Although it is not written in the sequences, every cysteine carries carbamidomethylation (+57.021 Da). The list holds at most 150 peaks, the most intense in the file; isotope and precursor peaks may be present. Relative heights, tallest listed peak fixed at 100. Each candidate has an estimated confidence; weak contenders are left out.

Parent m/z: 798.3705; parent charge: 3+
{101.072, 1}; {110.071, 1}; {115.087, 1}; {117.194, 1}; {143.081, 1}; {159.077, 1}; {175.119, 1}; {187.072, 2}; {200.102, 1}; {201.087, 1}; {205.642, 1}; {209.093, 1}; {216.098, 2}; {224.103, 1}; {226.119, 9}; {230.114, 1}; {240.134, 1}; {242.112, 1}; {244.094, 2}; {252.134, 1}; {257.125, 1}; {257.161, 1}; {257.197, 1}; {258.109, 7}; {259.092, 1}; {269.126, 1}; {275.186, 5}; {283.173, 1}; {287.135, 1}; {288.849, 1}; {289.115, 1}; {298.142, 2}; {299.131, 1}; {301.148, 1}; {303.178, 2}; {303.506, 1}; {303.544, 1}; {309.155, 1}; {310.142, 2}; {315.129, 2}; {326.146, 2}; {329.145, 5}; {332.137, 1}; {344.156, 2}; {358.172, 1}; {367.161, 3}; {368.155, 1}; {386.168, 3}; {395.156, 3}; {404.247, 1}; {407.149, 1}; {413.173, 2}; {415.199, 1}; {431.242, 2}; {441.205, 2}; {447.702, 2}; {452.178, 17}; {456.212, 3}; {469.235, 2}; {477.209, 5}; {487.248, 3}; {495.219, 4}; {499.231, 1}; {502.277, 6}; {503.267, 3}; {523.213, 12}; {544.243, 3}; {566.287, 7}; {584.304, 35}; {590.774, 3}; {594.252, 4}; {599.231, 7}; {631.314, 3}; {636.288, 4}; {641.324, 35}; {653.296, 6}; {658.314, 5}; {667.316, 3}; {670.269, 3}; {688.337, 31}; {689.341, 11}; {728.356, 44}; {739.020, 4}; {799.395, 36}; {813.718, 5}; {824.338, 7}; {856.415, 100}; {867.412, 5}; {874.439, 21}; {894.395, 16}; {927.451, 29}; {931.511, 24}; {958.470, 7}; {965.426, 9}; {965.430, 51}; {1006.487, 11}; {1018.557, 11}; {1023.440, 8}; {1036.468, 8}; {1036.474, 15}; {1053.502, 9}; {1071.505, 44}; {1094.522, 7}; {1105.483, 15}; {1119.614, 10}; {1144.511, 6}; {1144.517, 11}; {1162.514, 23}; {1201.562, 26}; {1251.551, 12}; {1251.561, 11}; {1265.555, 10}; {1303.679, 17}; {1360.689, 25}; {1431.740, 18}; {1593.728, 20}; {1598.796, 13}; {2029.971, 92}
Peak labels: {"487.248": "y5", "584.304": "y6", "641.324": "y7", "728.356": "y8", "856.415": "y10", "927.451": "y11", "1071.505": "y13", "209.093": "b2", "395.156": "b4", "452.178": "b5", "523.213": "b6", "594.252": "b7", "894.395": "b10", "447.702": "b10^2+", "965.430": "b11", "1036.468": "b12", "1251.561": "b15", "257.161": "y3-18", "469.235": "y5-18", "566.287": "y6-18", "499.231": "y12-17^2+", "1053.502": "y13-18", "1105.483": "b13-18", "1162.514": "b14-18", "252.134": "a3", "367.161": "a4", "495.219": "a6", "115.087": "int AA-28", "143.081": "int AA", "159.077": "int AS", "187.072": "int AD", "200.102": "int GAA", "216.098": "int ASG", "224.103": "int SGP-18", "230.114": "int AAS", "242.112": "int SGP", "244.094": "int ADG", "257.125": "int GAAG", "258.109": "int AAD", "287.135": "int GAAS", "301.148": "int DKG", "310.142": "int PPD", "315.129": "int ADGA", "101.072": "imm Q"}
Assignment: (-17.03)-QPADGAADKGAASGAAGSAGASGPPDGAK
Estimated probability: 99%
Other possibilities: nothing close
Modified residues: cyclisation to pyroglutamate on the N-terminus | Chemical formula: C97H153N31O40 | Mass error: +0.2 ppm | Explained intensity: 47% | Bond coverage: 16 of 28 | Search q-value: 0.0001 | Measured neutral mass: 2392.090 Da | Order not fixed by the main ion series: Q1-P2, A3-D4, D8-G10, S13-A15, G17-S18, G20-A21, P25-K29

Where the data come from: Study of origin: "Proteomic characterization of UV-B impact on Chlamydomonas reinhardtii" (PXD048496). The specimen is from Chlamydomonas reinhardtii. Experimental condition: material: cells, membrane-enriched pellet; treatment: control (UV-B blocked); time: 16 h; medium: High Salt Medium. The peptides come from proteins digested with trypsin. MS instrument: Q Exactive HF.